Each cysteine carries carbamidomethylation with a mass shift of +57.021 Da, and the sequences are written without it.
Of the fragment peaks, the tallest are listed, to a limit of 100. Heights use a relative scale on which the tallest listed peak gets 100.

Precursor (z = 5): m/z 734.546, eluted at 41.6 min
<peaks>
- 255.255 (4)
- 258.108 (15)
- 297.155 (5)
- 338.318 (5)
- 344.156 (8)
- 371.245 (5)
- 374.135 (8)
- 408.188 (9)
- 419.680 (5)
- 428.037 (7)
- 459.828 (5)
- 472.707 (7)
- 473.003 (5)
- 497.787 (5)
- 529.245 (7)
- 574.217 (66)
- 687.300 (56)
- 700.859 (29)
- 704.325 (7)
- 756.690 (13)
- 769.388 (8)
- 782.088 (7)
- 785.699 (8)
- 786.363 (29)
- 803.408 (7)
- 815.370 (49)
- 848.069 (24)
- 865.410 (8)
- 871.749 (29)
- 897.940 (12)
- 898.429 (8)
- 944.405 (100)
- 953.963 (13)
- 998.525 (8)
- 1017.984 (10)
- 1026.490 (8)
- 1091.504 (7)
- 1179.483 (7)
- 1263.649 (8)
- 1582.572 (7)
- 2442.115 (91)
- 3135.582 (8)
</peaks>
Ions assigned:
998.525  y8
1263.649  y10
700.859  y11²⁺
769.388  y12²⁺
897.940  y14²⁺
1026.490  y16²⁺
756.690  y18³⁺
785.699  y19³⁺
2442.115  y20
374.135  b3
574.217  b5
687.300  b6
815.370  b7
944.405  b8
1017.984  y16-NH3²⁺
258.108  QE internal
Rank 1: M(+15.99)PEEAIQEIAVSSSEEQEQHHHQNEVQQRPK
Probability: 90%
Competing matches: none found
Cleavages seen: 14 of 30; Neutral mass: 3667.694 Da; Order not shown by the fragments: M1-E3, E4-A5, I9-V11, S14-E15, E16-Q17, E18-Q19, H22-Q23, N24-K31

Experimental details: Conditions of this sample: organism: Bacillus sp. Digest: trypsin.